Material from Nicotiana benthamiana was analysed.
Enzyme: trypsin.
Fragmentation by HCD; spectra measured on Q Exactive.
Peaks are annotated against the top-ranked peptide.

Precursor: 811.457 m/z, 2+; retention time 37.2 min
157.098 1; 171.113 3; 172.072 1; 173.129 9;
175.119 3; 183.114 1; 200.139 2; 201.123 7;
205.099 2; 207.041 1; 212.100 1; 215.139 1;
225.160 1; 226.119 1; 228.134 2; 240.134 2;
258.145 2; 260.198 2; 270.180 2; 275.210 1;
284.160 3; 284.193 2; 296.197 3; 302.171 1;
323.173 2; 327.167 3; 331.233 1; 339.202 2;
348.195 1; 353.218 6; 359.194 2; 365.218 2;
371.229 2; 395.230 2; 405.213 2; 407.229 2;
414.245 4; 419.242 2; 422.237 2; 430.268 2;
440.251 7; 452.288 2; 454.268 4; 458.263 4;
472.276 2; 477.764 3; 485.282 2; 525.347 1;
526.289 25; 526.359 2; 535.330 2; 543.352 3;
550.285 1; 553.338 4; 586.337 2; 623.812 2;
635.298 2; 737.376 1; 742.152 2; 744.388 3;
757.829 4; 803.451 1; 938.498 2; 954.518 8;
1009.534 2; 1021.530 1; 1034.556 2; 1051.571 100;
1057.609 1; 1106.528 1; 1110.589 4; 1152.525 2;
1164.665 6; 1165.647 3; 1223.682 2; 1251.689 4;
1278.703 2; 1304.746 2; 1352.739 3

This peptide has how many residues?
The peptide is 16 residues long.

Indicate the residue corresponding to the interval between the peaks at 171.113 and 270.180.
The gap comes to 99.067. The residue that fits is valine (V), residue mass 99.068.

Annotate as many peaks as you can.
ion	m/z
y1 +R	175.119
y4 +PAA	414.245
y7 +GC(cam)L	744.388
y9 +PL	954.518
y9(2+)	477.764
y10 +P	1051.571
y10(2+)	526.289
y11 +L	1164.665
y12 +S	1251.689
y13 +T	1352.739
b2 +IG	171.113
b3 +V	270.180
b4 +T	371.229
b5 +S	458.263
y10-NH3	1034.556
b4-H2O	353.218
b5-H2O	440.251
b6-H2O	553.338
a5	430.268
int. GV	157.098
int. VT-CO	173.129
int. VT-H2O	183.114
int. VT	201.123
int. PAA	240.134
int. GVT	258.145
int. TSL-H2O	284.160
int. TSL	302.171
int. PPLG	365.218
int. SLPP	395.230

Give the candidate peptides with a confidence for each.
IGVTSLPPLGC(cam)LPAAR
Estimated confidence: 0.99

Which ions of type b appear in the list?
b2, b3, b4 and b5.